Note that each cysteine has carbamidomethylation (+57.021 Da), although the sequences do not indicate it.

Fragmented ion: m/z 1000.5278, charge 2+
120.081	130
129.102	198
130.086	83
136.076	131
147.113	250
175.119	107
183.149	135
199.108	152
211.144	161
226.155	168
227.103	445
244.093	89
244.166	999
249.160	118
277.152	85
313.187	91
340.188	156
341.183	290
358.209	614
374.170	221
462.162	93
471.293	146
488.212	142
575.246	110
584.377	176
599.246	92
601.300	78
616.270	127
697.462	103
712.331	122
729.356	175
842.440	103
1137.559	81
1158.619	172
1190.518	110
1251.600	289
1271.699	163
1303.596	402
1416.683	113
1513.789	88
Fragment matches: y1 +K = 147.113; y2 +P = 244.166; y3 +N = 358.209; y4 +I = 471.293; y5 +L = 584.377; y6 +I = 697.462; y9 +W[Dioxidation]QD = 1158.619; y10 +L = 1271.699; y12 +NQ = 1513.789; b2 +IP = 211.144; b3 +E = 340.188; b5 +FN = 601.300; b6 +Q = 729.356; b7 +L = 842.440; b10 +W[Dioxidation]QD = 1303.596; b11 +I = 1416.683; y1-18 = 129.102; y1-17 = 130.086; y2-18 = 226.155; y3-17 = 341.183; b6-17 = 712.331; a2 = 183.149; internal PE-28 = 199.108; internal PE = 227.103; internal QD = 244.093; internal PEF = 374.170; internal W[Dioxidation]QD = 462.162; internal PEFN = 488.212; internal LW[Dioxidation]QD = 575.246; internal PEFNQ = 616.270; imm. F = 120.081
Ranking:
1. IPEFNQLW[Dioxidation]QDILINPK - probable, 85%
2. another sequence or form - outside chance, 15%
PTMs: dioxidation on W8
Molecular formula: C93H142N22O27
Precursor mass error: -0.2 ppm
Explained intensity: 85%
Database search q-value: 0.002
Neutral mass: 1999.041 Da
Stretches of unproven order: I1-P2, W8-D10

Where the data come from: The study's record names Spodoptera frugiperda and Trichoplusia ni. Enzyme: trypsin. Note that fragments of known charge are reported as if singly charged.